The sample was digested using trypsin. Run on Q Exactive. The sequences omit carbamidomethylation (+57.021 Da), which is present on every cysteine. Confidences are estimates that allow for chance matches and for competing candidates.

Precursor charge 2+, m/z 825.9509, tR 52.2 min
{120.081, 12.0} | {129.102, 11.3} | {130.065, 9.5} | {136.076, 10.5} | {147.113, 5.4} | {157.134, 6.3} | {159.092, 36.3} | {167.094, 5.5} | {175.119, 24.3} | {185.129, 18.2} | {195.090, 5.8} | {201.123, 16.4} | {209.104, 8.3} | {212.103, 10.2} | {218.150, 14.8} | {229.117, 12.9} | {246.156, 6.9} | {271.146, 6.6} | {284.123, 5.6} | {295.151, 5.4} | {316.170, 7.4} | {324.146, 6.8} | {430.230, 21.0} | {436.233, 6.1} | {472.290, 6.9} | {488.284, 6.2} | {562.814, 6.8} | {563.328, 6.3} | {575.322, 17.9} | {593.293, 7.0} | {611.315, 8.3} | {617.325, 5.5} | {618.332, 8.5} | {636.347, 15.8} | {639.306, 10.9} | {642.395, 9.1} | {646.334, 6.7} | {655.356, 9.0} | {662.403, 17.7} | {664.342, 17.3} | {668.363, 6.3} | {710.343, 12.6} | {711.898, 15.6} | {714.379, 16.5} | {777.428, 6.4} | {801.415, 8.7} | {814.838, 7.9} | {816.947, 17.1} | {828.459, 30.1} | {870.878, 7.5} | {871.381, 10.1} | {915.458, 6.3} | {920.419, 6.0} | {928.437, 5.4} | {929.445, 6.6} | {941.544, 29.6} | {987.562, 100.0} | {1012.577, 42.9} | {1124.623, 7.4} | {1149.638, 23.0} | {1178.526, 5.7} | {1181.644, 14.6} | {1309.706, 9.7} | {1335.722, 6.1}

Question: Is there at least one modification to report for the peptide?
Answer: No, none to report.

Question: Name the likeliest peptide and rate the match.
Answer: EVLGAGHPIDVALFGR - 0.99

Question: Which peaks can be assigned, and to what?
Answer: imm F at 120.081; y1 at 175.119; a2 at 201.123; b2 at 229.117; y10^2 at 562.814; y5 at 563.328; y12-NH3^2 at 618.332; a7 at 636.347; b7-H2O at 646.334; y13^2 at 655.356; y6 at 662.403; b7 at 664.342; y14^2 at 711.898; y7 at 777.428; p-H2O^2 at 816.947; y9 at 987.562; y10 at 1124.623; y11 at 1181.644; y13 at 1309.706

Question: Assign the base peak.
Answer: m/z 987.562: y9, the last 9 residues (PIDVALFGR), charge 1+.